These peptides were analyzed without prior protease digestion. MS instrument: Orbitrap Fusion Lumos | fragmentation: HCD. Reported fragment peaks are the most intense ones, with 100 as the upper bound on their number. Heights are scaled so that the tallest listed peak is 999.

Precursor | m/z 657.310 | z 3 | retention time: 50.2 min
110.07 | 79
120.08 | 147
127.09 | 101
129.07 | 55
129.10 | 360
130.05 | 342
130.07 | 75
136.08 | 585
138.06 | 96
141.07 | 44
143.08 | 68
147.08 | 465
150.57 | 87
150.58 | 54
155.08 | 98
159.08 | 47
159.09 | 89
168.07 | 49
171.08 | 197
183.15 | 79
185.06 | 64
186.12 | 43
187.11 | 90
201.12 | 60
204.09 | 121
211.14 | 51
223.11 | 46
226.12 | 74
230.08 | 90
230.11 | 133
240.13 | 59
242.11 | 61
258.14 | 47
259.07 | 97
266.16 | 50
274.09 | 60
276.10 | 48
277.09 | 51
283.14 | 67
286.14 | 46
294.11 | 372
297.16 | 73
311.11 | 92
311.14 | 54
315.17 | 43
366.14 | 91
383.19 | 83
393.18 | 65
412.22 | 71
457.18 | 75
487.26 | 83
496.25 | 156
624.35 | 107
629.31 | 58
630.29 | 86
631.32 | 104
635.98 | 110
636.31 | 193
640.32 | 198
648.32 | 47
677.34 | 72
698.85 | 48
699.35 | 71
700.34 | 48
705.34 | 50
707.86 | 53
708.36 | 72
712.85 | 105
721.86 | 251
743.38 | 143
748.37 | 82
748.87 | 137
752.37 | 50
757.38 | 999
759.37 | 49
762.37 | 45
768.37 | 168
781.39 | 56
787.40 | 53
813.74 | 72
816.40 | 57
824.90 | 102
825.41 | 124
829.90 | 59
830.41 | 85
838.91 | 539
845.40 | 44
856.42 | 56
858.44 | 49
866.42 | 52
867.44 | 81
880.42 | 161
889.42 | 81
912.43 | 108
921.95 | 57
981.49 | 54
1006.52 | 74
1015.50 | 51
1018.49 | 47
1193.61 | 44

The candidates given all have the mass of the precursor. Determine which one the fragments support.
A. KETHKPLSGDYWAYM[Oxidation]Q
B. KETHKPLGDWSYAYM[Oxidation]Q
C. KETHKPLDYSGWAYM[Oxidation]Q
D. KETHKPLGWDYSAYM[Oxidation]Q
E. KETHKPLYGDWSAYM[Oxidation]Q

Candidate B. Matched b and y ions per candidate: 10 for A, 12 for B, 10 for C, 10 for D and 10 for E.

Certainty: 99%
Fragment assignments: 147.08 (y1) | 294.11 (y2) | 457.18 (y3) | 258.14 (b2) | 496.25 (b4) | 624.35 (b5) | 1006.52 (b9) | 640.32 (b11++) | 721.86 (b12++) | 757.38 (b13++) | 838.91 (b14++) | 912.43 (b15++) | 129.07 (y1-H2O) | 130.05 (y1-NH3) | 230.11 (y2-CH4SO) | 276.10 (y2-H2O) | 277.09 (y2-NH3) | 393.18 (y3-CH4SO) | 240.13 (b2-H2O) | 631.32 (b11-H2O++) | 712.85 (b12-H2O++) | 748.37 (b13-H2O++) | 829.90 (b14-H2O++) | 635.98 (precursor-CH4SO+++) | 183.15 (int PL-CO) | 211.14 (int PL) | 266.16 (int HK) | 286.14 (int LGD) | 311.11 (int YM[Oxidation]) | 383.19 (int PLGD) | 110.07 (imm(H)) | 136.08 (imm(Y)) | 159.09 (imm(W)) | 636.31 (precursor-CH4SO+++ iso1) | 748.87 (b13-H2O++ iso1) | 830.41 (b14-H2O++ iso1)